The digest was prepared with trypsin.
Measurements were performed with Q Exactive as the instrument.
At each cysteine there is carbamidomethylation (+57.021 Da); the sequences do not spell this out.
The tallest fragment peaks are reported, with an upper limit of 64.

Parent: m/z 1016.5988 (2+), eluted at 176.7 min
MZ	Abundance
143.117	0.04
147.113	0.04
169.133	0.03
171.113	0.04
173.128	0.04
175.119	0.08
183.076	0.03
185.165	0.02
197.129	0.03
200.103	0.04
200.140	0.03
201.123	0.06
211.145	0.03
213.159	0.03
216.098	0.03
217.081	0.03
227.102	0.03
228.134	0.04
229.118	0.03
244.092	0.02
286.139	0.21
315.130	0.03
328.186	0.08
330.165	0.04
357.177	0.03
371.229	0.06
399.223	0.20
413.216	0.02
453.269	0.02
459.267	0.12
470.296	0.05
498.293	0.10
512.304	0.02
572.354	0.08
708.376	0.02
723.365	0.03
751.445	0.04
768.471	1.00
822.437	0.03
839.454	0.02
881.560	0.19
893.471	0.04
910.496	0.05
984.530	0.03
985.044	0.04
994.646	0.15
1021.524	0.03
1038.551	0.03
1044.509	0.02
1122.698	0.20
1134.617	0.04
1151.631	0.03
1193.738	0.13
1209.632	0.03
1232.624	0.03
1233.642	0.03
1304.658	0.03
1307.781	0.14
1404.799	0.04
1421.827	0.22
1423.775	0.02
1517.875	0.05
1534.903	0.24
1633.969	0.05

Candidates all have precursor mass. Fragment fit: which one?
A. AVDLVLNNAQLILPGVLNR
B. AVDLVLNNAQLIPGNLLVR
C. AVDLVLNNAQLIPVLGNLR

Which one? C, AVDLVLNNAQLIPVLGNLR. b and y ions matched to peaks: 18 for A, 18 for B and 20 for C.

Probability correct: 99%
Fragment matches: [(768.47, "y(7)"), (1534.90, "y(14)"), (1421.83, "y(13)"), (286.14, "b(3)"), (399.22, "b(4)"), (1122.70, "y(10)"), (881.56, "y(8)"), (994.65, "y(9)"), (1307.78, "y(12)"), (1193.74, "y(11)"), (459.27, "y(4)"), (498.29, "b(5)"), (328.19, "internal-VDL"), (175.12, "y(1)"), (572.35, "y(5)"), (371.23, "a(4)"), (201.12, "internal-DL-CO"), (1517.88, "y(14)-NH3"), (1633.97, "y(15)"), (910.50, "b(9)"), (470.30, "a(5)"), (171.11, "b(2)"), (228.13, "internal-LN"), (751.45, "y(7)-NH3"), (893.47, "b(9)-NH3"), (1134.62, "b(11)-NH3"), (143.12, "a(2)"), (200.10, "internal-AQ"), (1404.80, "y(13)-NH3"), (229.12, "internal-DL"), (197.13, "internal-PV"), (169.13, "internal-PV-CO"), (211.15, "internal-IP"), (822.44, "b(8)-NH3"), (213.16, "internal-LV"), (200.14, "internal-LN-CO"), (1151.63, "b(11)"), (1038.55, "b(10)"), (1021.52, "b(10)-NH3"), (185.17, "internal-LV-CO"), (839.45, "b(8)"), (413.22, "internal-LNNA")]